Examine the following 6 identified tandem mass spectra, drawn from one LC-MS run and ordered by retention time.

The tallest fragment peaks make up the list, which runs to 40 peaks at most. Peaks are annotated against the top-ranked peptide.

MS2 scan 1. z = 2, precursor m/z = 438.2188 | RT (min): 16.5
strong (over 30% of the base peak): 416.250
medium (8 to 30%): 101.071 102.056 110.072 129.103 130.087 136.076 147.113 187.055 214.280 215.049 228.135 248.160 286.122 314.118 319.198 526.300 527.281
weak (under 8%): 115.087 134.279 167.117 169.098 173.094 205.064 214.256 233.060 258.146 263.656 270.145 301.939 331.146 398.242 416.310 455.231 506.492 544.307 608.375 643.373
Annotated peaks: 147.113 y1, 248.160 y2, 319.198 y3, 416.250 y4, 544.307 y5, 643.373 y6, 233.060 b2, 129.103 y1-H2O, 130.087 y1-NH3, 398.242 y4-H2O, 526.300 y5-H2O, 527.281 y5-NH3, 263.656 y5-H2O 2+, 215.049 b2-H2O, 314.118 b3-H2O, 102.056 a1, 205.064 a2, 169.098 internal PA, 173.094 internal AT, 228.135 internal VQ, 270.145 internal PAT, 331.146 internal CVQ, 101.071 immonium Q
Putative peptide: ECVQPATK
Confidence in the match: confident, 99%
Elemental formula: C36H62N10O13S
Precursor mass error: +1.4 ppm
Backbone bonds with an ion: 6 of 7
Organism: Mus musculus
Precursor neutral mass: 874.423 Da

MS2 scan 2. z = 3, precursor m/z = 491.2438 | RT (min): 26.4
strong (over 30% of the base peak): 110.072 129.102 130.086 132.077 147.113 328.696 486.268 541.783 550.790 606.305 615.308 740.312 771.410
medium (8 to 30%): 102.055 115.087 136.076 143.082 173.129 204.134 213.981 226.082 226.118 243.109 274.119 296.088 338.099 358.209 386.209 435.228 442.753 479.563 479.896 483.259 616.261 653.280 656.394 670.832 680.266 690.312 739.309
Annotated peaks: 147.113 y1, 204.134 y2, 358.209 y4, 328.696 y7 2+, 771.410 y8, 386.209 y8 2+, 442.753 y9 2+, 486.268 y10 2+, 550.790 y11 2+, 615.308 y12 2+, 243.109 b2, 129.102 y1-H2O, 130.086 y1-NH3, 541.783 y11-H2O 2+, 606.305 y12-H2O 2+, 670.832 y13-NH3 2+, 226.082 b2-NH3, 226.118 internal APG, 102.055 immonium E
Putative peptide: NQEESIDARAPGGK
Confidence in the match: confident, 99%
Elemental formula: C59H98N20O24
Precursor mass error: +2.2 ppm
Backbone bonds with an ion: 9 of 13
Organism: Mus musculus
Precursor neutral mass: 1470.710 Da

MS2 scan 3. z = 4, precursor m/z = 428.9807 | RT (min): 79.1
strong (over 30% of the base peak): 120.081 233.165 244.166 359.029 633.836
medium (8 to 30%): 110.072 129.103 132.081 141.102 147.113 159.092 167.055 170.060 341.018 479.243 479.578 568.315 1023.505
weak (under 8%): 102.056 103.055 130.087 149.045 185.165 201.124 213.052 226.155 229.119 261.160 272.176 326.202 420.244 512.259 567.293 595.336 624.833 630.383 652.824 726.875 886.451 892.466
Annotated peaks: 147.113 y1, 244.166 y2, 567.293 y5, 568.315 y10 2+, 633.836 y11 2+, 726.875 y12 2+, 261.160 b2, 129.103 y1-H2O, 130.087 y1-NH3, 226.155 y2-H2O, 624.833 y11-H2O 2+, 233.165 a2, 102.056 immonium E, 110.072 immonium H, 120.081 immonium F, 159.092 immonium W
Putative peptide: FLWMVRIAEGEHPK
Confidence in the match: fairly confident, 90%
Elemental formula: C80H121N21O19S
Precursor mass error: +4.0 ppm
Backbone bonds with an ion: 6 of 13
Organism: Mus musculus
Precursor neutral mass: 1711.894 Da

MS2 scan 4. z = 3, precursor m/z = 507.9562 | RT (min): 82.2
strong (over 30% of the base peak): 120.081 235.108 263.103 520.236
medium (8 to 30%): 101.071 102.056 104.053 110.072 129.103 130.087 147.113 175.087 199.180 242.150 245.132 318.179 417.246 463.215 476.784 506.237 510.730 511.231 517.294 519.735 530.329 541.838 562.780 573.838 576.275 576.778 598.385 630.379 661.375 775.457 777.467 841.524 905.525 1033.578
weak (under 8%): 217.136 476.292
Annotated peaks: 147.113 y1, 777.467 y6, 905.525 y7, 1033.578 y8, 517.294 y8 2+, 573.838 y9 2+, 630.379 y10 2+, 263.103 b2, 129.103 y1-H2O, 130.087 y1-NH3, 841.524 y7-CH4SO, 541.838 y9-CH4SO 2+, 598.385 y10-CH4SO 2+, 235.108 a2, 242.150 internal LQ, 101.071 immonium Q, 104.053 immonium M, 120.081 immonium F
Putative peptide: DFLLQQTM[Oxidation]LRIK
Confidence in the match: confident, 99%
Elemental formula: C68H116N18O19S
Precursor mass error: +5.4 ppm
Backbone bonds with an ion: 6 of 11
Organism: Mus musculus
Precursor neutral mass: 1520.847 Da
Likely interfering peptide: ELRDHADSNIVIMLVGNK [z=4] - 318.179 y3, 417.246 y4, 530.329 y5, 661.375 y6

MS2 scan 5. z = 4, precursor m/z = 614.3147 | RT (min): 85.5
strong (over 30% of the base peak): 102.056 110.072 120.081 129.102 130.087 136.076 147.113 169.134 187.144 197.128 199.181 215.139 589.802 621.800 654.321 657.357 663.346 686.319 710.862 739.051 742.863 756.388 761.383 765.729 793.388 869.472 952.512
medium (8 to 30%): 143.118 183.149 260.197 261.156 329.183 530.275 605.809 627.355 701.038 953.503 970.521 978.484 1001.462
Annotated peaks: 621.800 y10 2+, 686.319 y11 2+, 742.863 y12 2+, 793.388 y13 2+, 627.355 b5, 756.388 b6, 869.472 b7, 970.521 b8, 589.802 y10-CH4SO 2+, 654.321 y11-CH4SO 2+, 710.862 y12-CH4SO 2+, 761.383 y13-CH4SO 2+, 952.512 b8-H2O, 953.503 b8-NH3, 102.056 a1, 136.076 immonium Y
Putative peptide: ERLLDELTLEGVTRYM[Oxidation]QSER
Confidence in the match: fairly confident, 90%
Elemental formula: C103H172N30O37S
Precursor mass error: +3.1 ppm
Backbone bonds with an ion: 6 of 19
Organism: Mus musculus
Precursor neutral mass: 2453.230 Da

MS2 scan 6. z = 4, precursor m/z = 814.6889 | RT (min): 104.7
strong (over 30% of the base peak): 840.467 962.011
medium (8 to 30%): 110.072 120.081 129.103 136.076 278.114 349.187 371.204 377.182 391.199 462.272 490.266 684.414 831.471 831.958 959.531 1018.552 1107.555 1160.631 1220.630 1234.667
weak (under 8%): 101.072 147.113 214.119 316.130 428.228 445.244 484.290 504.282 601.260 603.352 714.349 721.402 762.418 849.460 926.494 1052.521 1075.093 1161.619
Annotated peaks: 147.113 y1, 371.204 y3, 484.290 y4, 684.414 y6, 831.471 y7, 959.531 y8, 840.467 y15 2+, 926.494 y17 2+, 962.011 y18 2+, 1018.552 y19 2+, 1075.093 y20 2+, 1160.631 y22 2+, 214.119 b3, 377.182 b4, 490.266 b5, 603.352 b6, 1107.555 b11, 1220.630 b12, 831.958 y15-NH3 2+, 129.103 a2, 349.187 a4, 462.272 a5, 278.114 internal GGY, 391.199 internal GGYI, 428.228 internal PRSS, 101.072 immonium Q, 110.072 immonium H, 120.081 immonium F, 136.076 immonium Y
Putative peptide: VGGYILGEFGNLIAGDPRSSPPVQFSLLHSK
Confidence in the match: confident, 99%
Elemental formula: C149H231N39O43
Precursor mass error: +5.4 ppm
Backbone bonds with an ion: 16 of 30
Organism: Mus musculus
Precursor neutral mass: 3254.726 Da

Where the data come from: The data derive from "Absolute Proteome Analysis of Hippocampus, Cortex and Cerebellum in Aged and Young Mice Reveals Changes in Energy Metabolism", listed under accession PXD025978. Taxon: Mus musculus. The sample: strain: C57BL/10J; extract: SDS lysate, MED FASP LysC and trypsin digest. The protease used was trypsin. Setup: Q Exactive HF, HCD.